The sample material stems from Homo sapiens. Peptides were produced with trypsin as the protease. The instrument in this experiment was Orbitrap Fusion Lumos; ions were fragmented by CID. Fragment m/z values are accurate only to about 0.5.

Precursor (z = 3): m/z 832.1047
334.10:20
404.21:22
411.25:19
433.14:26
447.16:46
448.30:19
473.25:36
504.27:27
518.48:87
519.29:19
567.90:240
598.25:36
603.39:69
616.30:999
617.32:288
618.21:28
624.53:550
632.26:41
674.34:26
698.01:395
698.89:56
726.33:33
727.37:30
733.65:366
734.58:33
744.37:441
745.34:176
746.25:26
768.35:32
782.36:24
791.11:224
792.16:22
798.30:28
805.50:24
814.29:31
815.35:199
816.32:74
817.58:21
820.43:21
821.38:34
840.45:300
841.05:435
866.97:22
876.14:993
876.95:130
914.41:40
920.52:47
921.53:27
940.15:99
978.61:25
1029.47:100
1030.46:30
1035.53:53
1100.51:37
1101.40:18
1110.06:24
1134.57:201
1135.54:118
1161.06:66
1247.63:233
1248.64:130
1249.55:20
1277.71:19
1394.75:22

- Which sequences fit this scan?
  (tmt)-M(ox)LIAM(ox)VDVIFADVAQPDQTR, 99%

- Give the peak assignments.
  y3 404.21, y5 616.30, y6 744.37, y7 815.35, y8 914.41, y9 1029.47, y10 1100.51, y11^2+ 624.53, b3 603.39, b4 674.34, b5 821.38, b6 920.52, b7 1035.53, b7^2+ 518.48, b8 1134.57, b8^2+ 567.90, b10 1394.75, b10^2+ 698.01, b11^2+ 733.65, b12^2+ 791.11, b13^2+ 840.45, b14^2+ 876.14, b15^2+ 940.15, b18^2+ 1110.06, y5-18 598.25, y6-18 726.33, b14-18^2+ 866.97, y11 or b9 1247.63, y5 isotope 617.32, y6 isotope 745.34, y7 isotope 816.32, b6 isotope 921.53, y9 isotope 1030.46, y10 isotope 1101.40, b8 isotope 1135.54

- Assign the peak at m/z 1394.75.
  Ion: b10. m/z: 1394.75. Corresponds to the first 10 residues (MLIAMVDVIF), charge 1+.

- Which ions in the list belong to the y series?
  y3, y5, y6, y7, y8, y9, y10 and y11.

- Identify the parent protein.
  rRNA 2'-O-methyltransferase fibrillarin (FBL, P22087), residues 225 to 244.